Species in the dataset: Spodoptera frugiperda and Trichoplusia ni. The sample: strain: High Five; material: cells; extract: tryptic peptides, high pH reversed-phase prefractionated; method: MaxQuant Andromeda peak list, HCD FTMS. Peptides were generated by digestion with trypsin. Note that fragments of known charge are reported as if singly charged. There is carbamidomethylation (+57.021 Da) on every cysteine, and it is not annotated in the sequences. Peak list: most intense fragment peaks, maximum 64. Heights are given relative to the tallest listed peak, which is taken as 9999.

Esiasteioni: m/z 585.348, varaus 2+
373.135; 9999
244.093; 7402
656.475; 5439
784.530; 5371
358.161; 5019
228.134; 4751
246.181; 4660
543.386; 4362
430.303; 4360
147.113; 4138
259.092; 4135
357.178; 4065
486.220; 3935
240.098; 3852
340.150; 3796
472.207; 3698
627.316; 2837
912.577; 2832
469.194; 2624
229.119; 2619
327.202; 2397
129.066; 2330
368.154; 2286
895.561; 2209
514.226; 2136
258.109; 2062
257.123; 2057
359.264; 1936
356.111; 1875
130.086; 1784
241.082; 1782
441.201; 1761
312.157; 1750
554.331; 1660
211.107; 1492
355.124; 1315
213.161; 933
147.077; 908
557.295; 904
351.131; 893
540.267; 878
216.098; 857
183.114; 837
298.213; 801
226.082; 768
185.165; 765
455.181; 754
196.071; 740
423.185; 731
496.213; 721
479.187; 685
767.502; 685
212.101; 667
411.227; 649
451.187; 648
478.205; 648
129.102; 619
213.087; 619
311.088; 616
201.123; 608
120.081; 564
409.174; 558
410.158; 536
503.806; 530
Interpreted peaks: y1-H2O+ at 129.102 | y1-NH3+ at 130.086 | y1+ at 147.113 | b2-H2O+ at 240.098 | b2-NH3+ at 241.082 | y2+ at 246.181 | b2+ at 258.109 | int LLA at 298.213 | y3+ at 359.264 | b3-H2O+ at 368.154 | y4+ at 430.303 | b4-H2O+ at 496.213 | b4+ at 514.226 | y5+ at 543.386 | b5+ at 627.316 | y6+ at 656.475 | y7-NH3+ at 767.502 | y7+ at 784.530 | y8-NH3+ at 895.561
What it could be:
1. (fo)-TQQQLLAIVK, 0.85
2. something else, 0.15
PTMs: formylation on the N-terminus; Monoisotopic mass: 1168.6816 Da; Backbone bonds with an ion: 8 of 9; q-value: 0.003; Protein match: S-adenosylmethionine synthase (LOC113500928, A0A7E5WAK9); Position in protein: 349-358; Observed mass: 1168.681 Da